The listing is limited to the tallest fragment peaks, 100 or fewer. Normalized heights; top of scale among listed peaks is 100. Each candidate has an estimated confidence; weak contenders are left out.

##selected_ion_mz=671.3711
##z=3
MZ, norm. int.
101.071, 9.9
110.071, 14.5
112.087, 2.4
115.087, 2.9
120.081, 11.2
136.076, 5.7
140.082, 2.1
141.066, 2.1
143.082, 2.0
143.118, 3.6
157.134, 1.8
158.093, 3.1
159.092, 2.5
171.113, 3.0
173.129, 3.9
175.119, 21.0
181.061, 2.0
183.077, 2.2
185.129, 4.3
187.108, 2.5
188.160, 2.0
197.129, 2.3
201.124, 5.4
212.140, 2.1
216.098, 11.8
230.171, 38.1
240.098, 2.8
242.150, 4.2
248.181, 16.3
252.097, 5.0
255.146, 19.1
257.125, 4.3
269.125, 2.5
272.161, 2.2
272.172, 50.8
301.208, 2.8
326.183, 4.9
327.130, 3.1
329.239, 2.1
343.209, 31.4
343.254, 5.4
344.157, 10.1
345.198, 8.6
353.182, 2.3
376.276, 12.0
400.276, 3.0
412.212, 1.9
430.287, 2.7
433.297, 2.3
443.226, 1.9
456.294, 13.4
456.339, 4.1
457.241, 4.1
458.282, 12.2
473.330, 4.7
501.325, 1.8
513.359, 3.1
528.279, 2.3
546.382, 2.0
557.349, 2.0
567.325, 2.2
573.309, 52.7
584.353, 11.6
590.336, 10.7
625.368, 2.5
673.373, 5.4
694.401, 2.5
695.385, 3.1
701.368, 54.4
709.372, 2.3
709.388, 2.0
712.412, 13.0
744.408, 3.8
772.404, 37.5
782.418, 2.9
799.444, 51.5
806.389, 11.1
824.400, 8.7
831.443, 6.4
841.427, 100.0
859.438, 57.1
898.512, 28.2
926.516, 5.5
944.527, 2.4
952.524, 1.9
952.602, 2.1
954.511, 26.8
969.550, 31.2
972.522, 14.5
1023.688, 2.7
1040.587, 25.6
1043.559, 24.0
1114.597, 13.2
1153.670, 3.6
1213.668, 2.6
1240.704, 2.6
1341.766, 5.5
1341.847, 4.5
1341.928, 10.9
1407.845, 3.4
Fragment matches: 175.119 y(1) | 272.172 y(2) | 343.209 y(3) | 456.294 y(4) | 584.353 y(5) | 712.412 y(6) | 799.444 y(7) | 898.512 y(8) | 969.550 y(9) | 1040.587 y(10) | 1153.670 y(11) | 1240.704 y(12) | 345.198 b(1) | 458.282 b(2) | 573.309 b(3) | 701.368 b(4) | 772.404 b(5) | 859.438 b(6) | 972.522 b(7) | 1043.559 b(8) | 1114.597 b(9) | 1213.668 b(10) | 158.093 y(1)-NH3 | 255.146 y(2)-NH3 | 326.183 y(3)-NH3 | 567.325 y(5)-NH3 | 695.385 y(6)-NH3 | 782.418 y(7)-NH3 | 952.524 y(9)-NH3 | 841.427 b(6)-H2O | 954.511 b(7)-H2O | 430.287 a(2) | 673.373 a(4) | 744.408 a(5) | 831.443 a(6) | 944.527 a(7) | 115.087 AA-CO internal | 143.082 AA internal | 143.118 AV-CO internal | 157.134 LA-CO internal | 171.113 AV internal | 173.129 SL-CO internal | 185.129 LA internal | 187.108 VS internal | 201.124 SL internal | 216.098 SQ internal | 242.150 QL internal | 257.125 QQ internal | 272.161 ASL internal | 344.157 SQQ internal | 443.226 VSQQ internal | 457.241 SQQL internal | 101.071 Imm-Q | 112.087 Imm-R-NH3 | 230.171 cleaved tag
Ranked matches:
1. [+229.1629]-DLDQASLAAVSQQLAPR, probability 0.99
Molecular formula: C83[13C]4H147N24[15N]O29
Intensity explained: 81%
Bond coverage: 16 of 16
Protein match: Talin-1 (TLN1, Q9Y490)
Residues: 1674-1690
Taxon: Homo sapiens
Order not fixed by the main ion series: none

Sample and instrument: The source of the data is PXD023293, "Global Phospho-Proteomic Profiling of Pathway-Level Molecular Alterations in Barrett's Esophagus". Derived from Homo sapiens. Sample conditions: material: esophageal biopsy; multiplexed: Barrett's esophagus, paired adjacent normal and non-Barrett's control biopsies. Proteins were digested with trypsin. The peptides were measured on Q Exactive HF-X. These are deconvoluted peaks, so an ion of higher charge, the precursor included, can appear at its 1+ m/z.